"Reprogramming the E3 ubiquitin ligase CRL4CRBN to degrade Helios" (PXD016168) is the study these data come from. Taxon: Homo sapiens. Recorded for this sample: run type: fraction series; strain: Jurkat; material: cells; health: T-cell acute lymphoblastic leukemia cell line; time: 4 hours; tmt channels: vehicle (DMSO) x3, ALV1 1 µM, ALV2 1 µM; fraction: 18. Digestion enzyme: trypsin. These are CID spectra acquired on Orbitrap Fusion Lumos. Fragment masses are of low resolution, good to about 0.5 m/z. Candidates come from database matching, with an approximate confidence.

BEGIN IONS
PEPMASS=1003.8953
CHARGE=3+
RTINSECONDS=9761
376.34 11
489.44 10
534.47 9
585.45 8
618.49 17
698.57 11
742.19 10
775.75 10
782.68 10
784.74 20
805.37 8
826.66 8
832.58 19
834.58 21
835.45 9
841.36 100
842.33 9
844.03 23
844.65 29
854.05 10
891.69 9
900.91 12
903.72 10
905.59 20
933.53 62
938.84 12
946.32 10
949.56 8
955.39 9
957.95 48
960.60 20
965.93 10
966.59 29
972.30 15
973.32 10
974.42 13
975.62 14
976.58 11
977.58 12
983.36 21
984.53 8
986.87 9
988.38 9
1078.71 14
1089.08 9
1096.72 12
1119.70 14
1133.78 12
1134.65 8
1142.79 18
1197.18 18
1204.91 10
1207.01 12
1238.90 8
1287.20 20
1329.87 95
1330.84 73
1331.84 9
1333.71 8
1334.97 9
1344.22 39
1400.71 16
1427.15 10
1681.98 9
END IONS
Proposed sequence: IPINC[Carbamidomethyl]EQQINLK[TMT6plex]PIDVATDEIK[TMT6plex] 0.99
Monoisotopic mass: 3008.6622 Da
Precursor mass error: +0.6 ppm
Bond coverage: 14 of 21
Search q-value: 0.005
Measured neutral mass: 3008.664 Da
Peak annotations:
ion	m/z
y1	376.34
y2	489.44
y3	618.49
y5	834.58
y5 isotope	835.45
b12++	841.36
y11++	844.03
y12-H2O++	891.69
y12++	900.91
y6	905.59
b14++	946.32
y13++	957.95
y21+++ or b8-NH3	966.59
b17++	1089.08
b9	1096.72
y8	1119.70
y17++	1207.01
y18++	1287.20
y10	1329.87
y10 isotope	1330.84
y19-H2O++	1334.97
y19++	1344.22
y20++	1400.71